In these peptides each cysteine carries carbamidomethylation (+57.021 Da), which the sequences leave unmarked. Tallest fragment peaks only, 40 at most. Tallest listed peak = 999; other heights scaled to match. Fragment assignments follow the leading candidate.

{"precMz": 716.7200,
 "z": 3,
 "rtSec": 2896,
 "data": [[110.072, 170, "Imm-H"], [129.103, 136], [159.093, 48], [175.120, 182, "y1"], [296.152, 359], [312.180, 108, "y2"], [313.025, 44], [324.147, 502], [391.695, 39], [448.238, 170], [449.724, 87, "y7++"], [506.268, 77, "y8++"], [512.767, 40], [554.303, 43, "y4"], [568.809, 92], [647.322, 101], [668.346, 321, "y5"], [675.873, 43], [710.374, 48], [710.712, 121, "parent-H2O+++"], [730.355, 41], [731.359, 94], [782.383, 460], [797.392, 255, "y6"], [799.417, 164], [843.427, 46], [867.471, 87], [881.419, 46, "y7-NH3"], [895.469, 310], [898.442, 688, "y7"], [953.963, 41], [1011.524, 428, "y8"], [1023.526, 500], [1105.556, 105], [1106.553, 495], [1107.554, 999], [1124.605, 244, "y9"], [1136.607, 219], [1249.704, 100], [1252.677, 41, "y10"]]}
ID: [Carbamyl]-RLRAENLQLLTENELHR
Probability correct: 90%
Lower-ranked matches: n/a
Modifications: carbamylation on the N-terminus; Backbone bonds with an ion: 9 of 16; Precursor neutral mass: 2147.138 Da; Order taken from the database: R1-L7, E14-L15

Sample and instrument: Organism: Homo sapiens. Precursor fragmentation: HCD.